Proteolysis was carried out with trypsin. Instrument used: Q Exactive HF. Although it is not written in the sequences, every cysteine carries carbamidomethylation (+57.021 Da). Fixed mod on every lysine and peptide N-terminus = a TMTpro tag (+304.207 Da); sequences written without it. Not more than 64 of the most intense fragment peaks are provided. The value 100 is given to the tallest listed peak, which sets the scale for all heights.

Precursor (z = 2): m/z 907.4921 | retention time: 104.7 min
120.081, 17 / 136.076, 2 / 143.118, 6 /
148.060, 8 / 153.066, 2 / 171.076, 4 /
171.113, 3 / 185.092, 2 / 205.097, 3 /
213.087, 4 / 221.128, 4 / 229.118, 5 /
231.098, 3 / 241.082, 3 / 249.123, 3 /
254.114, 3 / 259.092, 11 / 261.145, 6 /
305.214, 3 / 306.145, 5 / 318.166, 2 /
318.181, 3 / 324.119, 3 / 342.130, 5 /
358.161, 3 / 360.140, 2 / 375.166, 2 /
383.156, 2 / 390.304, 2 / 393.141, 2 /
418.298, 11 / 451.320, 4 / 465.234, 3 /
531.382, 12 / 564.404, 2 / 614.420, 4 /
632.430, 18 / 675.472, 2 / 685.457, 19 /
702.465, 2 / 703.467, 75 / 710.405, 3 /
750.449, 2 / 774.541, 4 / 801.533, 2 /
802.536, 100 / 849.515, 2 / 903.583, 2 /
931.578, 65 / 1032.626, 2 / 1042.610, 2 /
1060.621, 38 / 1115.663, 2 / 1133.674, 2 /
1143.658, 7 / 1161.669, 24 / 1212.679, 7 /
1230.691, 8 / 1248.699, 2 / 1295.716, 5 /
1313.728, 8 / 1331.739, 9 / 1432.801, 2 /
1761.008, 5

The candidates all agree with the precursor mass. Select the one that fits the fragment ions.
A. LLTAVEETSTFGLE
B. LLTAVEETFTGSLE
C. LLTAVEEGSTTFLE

It is A, LLTAVEETSTFGLE. The counts of b and y ions that match are 13 for A, 10 for B and 9 for C.

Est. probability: 0.99
Peak annotations: 120.081 immonium F | 143.118 internal-AV-CO | 148.060 y1 | 171.113 internal-AV | 205.097 internal-FG | 213.087 internal-ET-H2O | 221.128 internal-TF-CO | 229.118 internal-VE | 231.098 internal-ET | 241.082 internal-EE-H2O | 249.123 internal-TF | 259.092 internal-EE | 261.145 y2 | 305.214 whole tag | 306.145 internal-TFG | 318.166 y3 | 318.181 internal-FGL | 342.130 internal-EET-H2O | 358.161 internal-VEE | 360.140 internal-EET | 390.304 a1 | 418.298 b1 | 465.234 y4 | 531.382 b2 | 614.420 b3-H2O | 632.430 b3 | 675.472 a4 | 685.457 b4-H2O | 703.467 b4 | 774.541 a5 | 802.536 b5 | 903.583 a6 | 931.578 b6 | 1032.626 a7 | 1042.610 b7-H2O | 1060.621 b7 | 1133.674 a8 | 1143.658 b8-H2O | 1161.669 b8 | 1230.691 b9-H2O | 1248.699 b9 | 1331.739 b10-H2O